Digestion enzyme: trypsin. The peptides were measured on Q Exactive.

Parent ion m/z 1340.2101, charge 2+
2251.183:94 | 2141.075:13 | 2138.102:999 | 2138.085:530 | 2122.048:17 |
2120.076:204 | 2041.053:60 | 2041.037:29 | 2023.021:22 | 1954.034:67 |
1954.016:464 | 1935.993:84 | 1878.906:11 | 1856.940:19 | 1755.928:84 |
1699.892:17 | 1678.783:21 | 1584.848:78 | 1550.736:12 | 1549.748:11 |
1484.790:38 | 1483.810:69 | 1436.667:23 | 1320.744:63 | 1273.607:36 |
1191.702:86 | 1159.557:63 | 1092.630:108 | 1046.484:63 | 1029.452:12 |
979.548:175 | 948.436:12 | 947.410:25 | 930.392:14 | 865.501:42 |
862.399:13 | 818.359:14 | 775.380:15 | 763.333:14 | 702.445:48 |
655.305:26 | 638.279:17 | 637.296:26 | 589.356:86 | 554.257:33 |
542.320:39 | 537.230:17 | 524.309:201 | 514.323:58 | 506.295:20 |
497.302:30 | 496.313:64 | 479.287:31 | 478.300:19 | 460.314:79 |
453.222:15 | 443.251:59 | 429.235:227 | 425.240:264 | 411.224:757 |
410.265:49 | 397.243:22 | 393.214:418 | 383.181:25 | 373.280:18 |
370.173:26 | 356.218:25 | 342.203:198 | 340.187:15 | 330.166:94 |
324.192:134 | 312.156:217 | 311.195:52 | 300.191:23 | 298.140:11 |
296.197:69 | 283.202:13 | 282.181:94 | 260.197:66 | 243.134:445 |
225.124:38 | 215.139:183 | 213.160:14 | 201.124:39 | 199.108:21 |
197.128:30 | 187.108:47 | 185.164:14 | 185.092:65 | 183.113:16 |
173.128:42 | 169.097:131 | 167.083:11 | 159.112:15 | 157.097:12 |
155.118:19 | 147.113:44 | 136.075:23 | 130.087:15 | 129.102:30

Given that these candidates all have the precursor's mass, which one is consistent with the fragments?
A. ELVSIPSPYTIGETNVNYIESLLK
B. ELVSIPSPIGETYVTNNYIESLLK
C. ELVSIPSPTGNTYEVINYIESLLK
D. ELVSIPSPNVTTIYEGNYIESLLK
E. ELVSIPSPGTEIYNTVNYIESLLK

The answer is ELVSIPSPTGNTYEVINYIESLLK, option C.

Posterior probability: 0.99
Annotated peaks: 2138.102 = y19, 411.224 = b4-H2O, 1954.016 = y17, 243.134 = b2, 429.235 = b4, 312.156 = internal IES-H2O, 2120.076 = y19-H2O, 524.309 = b5-H2O, 342.203 = b3, 215.139 = a2, 979.548 = y8, 324.192 = b3-H2O, 169.097 = internal VS-H2O, 1092.630 = y9, 2251.183 = y20, 282.181 = internal LVS-H2O, 330.166 = internal IES, 589.356 = y5, 1191.702 = y10, 1755.928 = y15, 1935.993 = y17-H2O, 460.314 = y4, 1584.848 = y13, 1483.810 = y12, 260.197 = y2, 185.092 = internal PS, 1320.744 = y11, 2041.053 = y18, 443.251 = internal IESL, 514.323 = a5, 702.445 = y6, 187.108 = internal VS, 147.113 = y1, 865.501 = y7, 173.128 = internal SI-CO, 542.320 = b5, 201.124 = internal SI, 225.124 = b2-H2O, 554.257 = internal PSPTGN, 129.102 = y1-H2O, 370.173 = internal PTGN, 136.075 = Imm-Y, 300.191 = internal LVS, 2023.021 = y18-H2O, 397.243 = internal VSIP, 199.108 = internal PT, 373.280 = y3, 183.113 = internal SI-H2O, 130.087 = y1-NH3, 159.112 = internal VS-CO, 185.164 = internal LV-CO, 213.160 = internal LV, 157.097 = internal PS-CO, 167.083 = internal PS-H2O